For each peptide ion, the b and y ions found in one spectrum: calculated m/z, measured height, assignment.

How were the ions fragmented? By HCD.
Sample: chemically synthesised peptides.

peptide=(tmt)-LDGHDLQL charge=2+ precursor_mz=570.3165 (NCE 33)
260.16 5 y2
326.68 9 b4^2
343.25 1 b1
384.20 100 b5^2
440.74 30 b6^2
458.28 5 b2
504.77 27 b7^2
515.30 4 b3
652.36 6 b4
767.39 20 b5
880.47 11 b6

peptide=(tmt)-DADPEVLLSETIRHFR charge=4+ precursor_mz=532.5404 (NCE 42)
175.12 17 y1
322.19 4 y2
345.20 9 b1
364.72 1 y5^2
415.24 7 y6^2
416.23 12 b2
459.25 9 y3
479.76 3 y7^2
523.28 25 y8^2
531.26 100 b3
571.31 6 y14^3
579.82 37 y9^2
615.35 1 y4
628.31 12 b4
636.36 34 y10^2
685.90 13 y11^2
757.36 42 b5
856.42 6 b6
1045.55 1 y8

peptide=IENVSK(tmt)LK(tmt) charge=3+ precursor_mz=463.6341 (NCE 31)
243.13 20 b2
357.18 11 b3
376.28 12 y1
423.81 12 y3^2
456.25 1 b4
467.33 73 y4^2
489.36 13 y2
516.86 25 y5^2
573.88 100 y6^2
638.41 42 y7^2
933.65 1 y4

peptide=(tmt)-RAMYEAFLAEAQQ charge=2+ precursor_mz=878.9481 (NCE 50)
147.08 43 y1
386.27 31 b1
457.31 9 b2
476.25 58 b6^2
549.78 18 b7^2
588.35 13 b3
751.41 19 b4
880.45 100 b5
951.49 42 b6
1098.56 16 b7

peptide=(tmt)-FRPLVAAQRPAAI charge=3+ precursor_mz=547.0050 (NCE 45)
132.10 34 y1
203.14 25 y2
267.17 43 b2^2
274.18 5 y3
315.70 9 b3^2
371.23 32 y4
372.24 27 b4^2
377.24 43 b1
421.78 23 b5^2
457.29 80 b6^2
492.81 100 b7^2
527.33 18 y5
533.34 9 b2
556.84 75 b8^2
631.89 5 y12^2
634.89 5 b9^2
655.39 18 y6
797.46 86 y8
842.54 5 b5
896.53 45 y9
913.58 9 b6
984.62 11 b7
1009.62 7 y10
1106.67 30 y11
1112.68 7 b8

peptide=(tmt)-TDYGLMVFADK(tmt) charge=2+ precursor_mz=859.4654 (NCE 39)
331.22 16 b1
376.28 100 y1
446.24 79 b2
491.30 16 y2
562.34 19 y3
609.31 13 b3
666.33 27 b4
709.41 23 y4
779.41 33 b5
808.48 11 y5
910.45 30 b6
939.52 9 y6
1009.52 16 b7
1052.60 2 y7
1109.62 5 y8
1156.59 7 b8
1227.63 2 b9
1272.69 5 y9
1342.66 6 b10
1387.71 2 y10

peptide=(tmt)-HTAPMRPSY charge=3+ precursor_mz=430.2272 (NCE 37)
182.08 5 y1
184.12 42 b1^2
234.64 19 b2^2
269.11 4 y2
270.16 3 b3^2
366.17 14 y3
367.23 80 b1
375.68 8 y6^2
384.21 1 b5^2
468.28 23 b2
522.27 12 y4
539.31 8 b3
653.31 43 y5
750.36 100 y6
821.40 6 y7
922.45 2 y8

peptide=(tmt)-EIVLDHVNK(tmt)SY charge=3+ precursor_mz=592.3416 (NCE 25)
182.08 2 y1
359.21 3 b1
420.24 2 y5^2
468.77 100 b6^2
472.30 6 b2
488.77 22 y6^2
518.31 41 b7^2
546.29 3 y7^2
571.37 12 b3
575.33 17 b8^2
626.37 12 y3
684.45 6 b4
740.41 72 y4
799.48 50 b5
839.48 25 y5
936.54 3 b6